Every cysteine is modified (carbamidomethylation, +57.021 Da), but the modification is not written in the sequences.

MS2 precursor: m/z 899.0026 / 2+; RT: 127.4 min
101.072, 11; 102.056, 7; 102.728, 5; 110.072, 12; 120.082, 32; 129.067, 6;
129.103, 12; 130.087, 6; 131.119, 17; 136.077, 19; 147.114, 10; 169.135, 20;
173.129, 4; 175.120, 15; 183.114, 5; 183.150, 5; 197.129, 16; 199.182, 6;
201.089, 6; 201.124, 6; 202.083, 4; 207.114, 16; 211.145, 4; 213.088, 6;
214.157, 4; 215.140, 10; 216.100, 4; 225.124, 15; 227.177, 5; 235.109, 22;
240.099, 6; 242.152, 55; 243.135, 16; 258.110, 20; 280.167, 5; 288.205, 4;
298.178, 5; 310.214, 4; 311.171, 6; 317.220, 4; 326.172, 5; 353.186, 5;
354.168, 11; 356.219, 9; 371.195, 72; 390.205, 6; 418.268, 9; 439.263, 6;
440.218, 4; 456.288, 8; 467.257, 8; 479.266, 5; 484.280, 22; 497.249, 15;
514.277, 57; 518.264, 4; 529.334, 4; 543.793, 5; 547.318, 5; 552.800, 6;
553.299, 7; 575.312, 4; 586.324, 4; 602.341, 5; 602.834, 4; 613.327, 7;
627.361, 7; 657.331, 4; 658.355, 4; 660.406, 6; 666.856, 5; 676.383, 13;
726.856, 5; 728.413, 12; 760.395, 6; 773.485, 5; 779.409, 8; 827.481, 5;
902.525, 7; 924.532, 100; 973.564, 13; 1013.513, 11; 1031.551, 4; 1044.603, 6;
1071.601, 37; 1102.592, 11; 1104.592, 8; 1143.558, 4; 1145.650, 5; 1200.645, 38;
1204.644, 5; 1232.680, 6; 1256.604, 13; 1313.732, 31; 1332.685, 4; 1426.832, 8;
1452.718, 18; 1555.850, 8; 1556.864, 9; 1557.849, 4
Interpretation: LQEIIEFPVTIPNQR - very high
Mass error: +4.1 ppm; Share of listed intensity explained: 63%; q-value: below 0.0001; Species: Candida albicans
Peaks accounted for: imm Q at 101.072; imm E at 102.056; imm F at 120.082; internal-PV-CO at 169.135; internal-VT-CO at 173.129; y1 at 175.120; internal-VT-H2O at 183.114; internal-IP-CO at 183.150; internal-PV at 197.129; internal-II-CO at 199.182; internal-VT at 201.124; internal-IP at 211.145; a2 at 214.157; internal-TI at 215.140; b2-NH3 at 225.124; internal-II at 227.177; internal-QE-H2O at 240.099; b2 at 242.152; internal-EI at 243.135; internal-QE at 258.110; internal-PVT-H2O at 280.167; internal-PVT at 298.178; b3-H2O at 353.186; b3-NH3 at 354.168; internal-EII at 356.219; b3 at 371.195; internal-IEF at 390.205; a4 at 456.288; b4-NH3 at 467.257; b4 at 484.280; y4-NH3 at 497.249; y4 at 514.277; y5 at 627.361; y6 at 728.413; y7 at 827.481; y8 at 924.532; y9 at 1071.601; y10 at 1200.645; y11 at 1313.732; y13 at 1555.850; y13 M+1 at 1556.864

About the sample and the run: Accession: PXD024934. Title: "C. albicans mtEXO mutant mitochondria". The sample under study is from Candida albicans. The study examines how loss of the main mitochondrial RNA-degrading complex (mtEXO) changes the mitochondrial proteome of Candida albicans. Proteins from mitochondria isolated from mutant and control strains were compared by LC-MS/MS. Sample details: material: isolated mitochondria; extract: FASP trypsin digest. Digestion of the proteins employed trypsin. Fragmentation by HCD; spectra measured on LTQ Orbitrap Elite.